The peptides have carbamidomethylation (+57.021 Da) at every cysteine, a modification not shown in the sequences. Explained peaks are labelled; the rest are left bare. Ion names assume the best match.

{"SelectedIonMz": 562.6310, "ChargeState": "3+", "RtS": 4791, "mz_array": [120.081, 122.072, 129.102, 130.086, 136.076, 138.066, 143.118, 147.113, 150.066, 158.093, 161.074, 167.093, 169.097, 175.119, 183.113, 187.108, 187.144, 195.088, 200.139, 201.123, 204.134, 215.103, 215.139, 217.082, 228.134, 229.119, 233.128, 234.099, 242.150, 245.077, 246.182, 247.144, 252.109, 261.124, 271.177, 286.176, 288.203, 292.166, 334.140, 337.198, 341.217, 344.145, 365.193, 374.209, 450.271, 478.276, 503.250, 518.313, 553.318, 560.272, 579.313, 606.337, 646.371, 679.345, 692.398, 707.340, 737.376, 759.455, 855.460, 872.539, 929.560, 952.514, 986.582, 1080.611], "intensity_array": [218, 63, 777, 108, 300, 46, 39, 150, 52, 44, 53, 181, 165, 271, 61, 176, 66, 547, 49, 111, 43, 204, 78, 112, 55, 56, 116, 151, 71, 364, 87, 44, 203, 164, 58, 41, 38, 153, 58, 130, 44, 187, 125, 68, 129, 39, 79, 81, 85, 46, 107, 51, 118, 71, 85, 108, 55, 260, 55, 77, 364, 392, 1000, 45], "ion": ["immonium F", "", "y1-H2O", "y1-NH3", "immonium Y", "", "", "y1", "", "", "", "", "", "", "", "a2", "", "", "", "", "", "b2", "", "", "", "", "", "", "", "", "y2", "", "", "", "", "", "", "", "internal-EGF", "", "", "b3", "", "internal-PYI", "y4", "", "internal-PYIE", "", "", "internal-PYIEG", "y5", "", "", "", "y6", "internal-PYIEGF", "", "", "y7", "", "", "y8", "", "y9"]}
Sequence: VDEVYKPYIEGFVK 0.99
Modified residues: none
Formula: C81H120N16O23
Error: -0.0 ppm
Bonds covered: 10 of 13
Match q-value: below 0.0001
Protein: Leucine--tRNA ligase (leuS, P67512)
Species: Staphylococcus aureus
Order taken from the database: V1-D2, V4-Y5, G11-F12
Looks chimeric with: HGGILQMVLR, 2+, precursor 562.32. Ions: y1 175.119, b2 195.088, b3 252.109, y2 288.203, b4 365.193, b5 478.276, y4 518.313, b6 606.337, y5 646.371, b7 737.376, y6 759.455, y7 872.539, y8 929.560, y9 986.582

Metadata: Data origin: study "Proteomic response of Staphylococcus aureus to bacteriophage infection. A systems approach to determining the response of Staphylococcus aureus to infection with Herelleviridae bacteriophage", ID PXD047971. This one is from Staphylococcus aureus. Sample conditions: strain: SA191REV (sequence type 239); material: cells; medium: LB. Cleaved with trypsin. MS instrument: Q Exactive HF.